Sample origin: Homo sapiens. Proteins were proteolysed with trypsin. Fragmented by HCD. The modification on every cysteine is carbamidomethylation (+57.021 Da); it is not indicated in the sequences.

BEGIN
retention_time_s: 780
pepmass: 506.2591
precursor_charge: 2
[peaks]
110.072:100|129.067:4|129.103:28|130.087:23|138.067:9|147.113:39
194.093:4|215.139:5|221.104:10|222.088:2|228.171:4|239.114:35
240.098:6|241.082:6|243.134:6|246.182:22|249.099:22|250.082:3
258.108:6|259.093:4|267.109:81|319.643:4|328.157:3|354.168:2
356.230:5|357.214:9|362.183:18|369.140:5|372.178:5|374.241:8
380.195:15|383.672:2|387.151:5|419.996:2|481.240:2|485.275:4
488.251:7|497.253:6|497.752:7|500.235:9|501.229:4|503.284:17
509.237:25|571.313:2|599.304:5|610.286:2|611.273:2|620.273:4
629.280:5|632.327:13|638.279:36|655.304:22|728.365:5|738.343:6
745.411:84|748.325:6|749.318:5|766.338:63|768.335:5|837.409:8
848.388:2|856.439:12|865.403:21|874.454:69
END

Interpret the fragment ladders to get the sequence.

Charge 2+ and m/z 506.2591 put the neutral mass of the precursor at 1010.504 Da.

y ions read from the C-terminal end; the starting point is water plus a proton (19.018):
y1 147.113: +128.095 = K
y2 246.182: +99.069 = V
y3 374.241: +128.059 = Q
y4 503.284: +129.043 = E
y5 632.327: +129.043 = E
y6 745.411: +113.084 = L/I
y7 874.454: +129.043 = E
The whole peptide (MH+) lies 137.06 above the last y ion, matching H

Reading from the N-terminal end, the b series starts at a proton (1.007):
b2 267.109: +266.102 = perhaps E + H (order unknown)
b3 380.195: +113.086 = L/I
b4 509.237: +129.042 = E
b5 638.279: +129.042 = E
b6 766.338: +128.059 = Q
b7 865.403: +99.065 = V
Interval from the last b ion to the full peptide (MH+ less H2O): 128.10 = K

So the match is HELEEQVK, and its mass works out to 1010.503 Da. The mass differences alone cannot distinguish L from I.

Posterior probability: 99%
Ion assignments:
Imm-H 110.072
y1-H2O 129.103
y1-NH3 130.087
y1 147.113
int. EL-CO 215.139
y2-H2O 228.171
a2 239.114
int. EQ-H2O 240.098
int. EE-H2O 241.082
int. EL 243.134
y2 246.182
b2-H2O 249.099
int. EQ 258.108
int. EE 259.093
b2 267.109
b5^2 319.643
int. ELE-H2O 354.168
y3-H2O 356.230
y3-NH3 357.214
b3-H2O 362.183
int. EEQ-H2O 369.140
int. ELE 372.178
y3 374.241
b3 380.195
b6^2 383.672
int. EEQ 387.151
a4 481.240
y4-H2O 485.275
p-H2O^2 497.253
p-NH3^2 497.752
int. LEEQ 500.235
y4 503.284
b4 509.237
a5 610.286
b5-H2O 620.273
y5 632.327
b5 638.279
a6 738.343
y6 745.411
b6-H2O 748.325
b6-NH3 749.318
b6 766.338
a7 837.409
b7-NH3 848.388
y7-H2O 856.439
b7 865.403
y7 874.454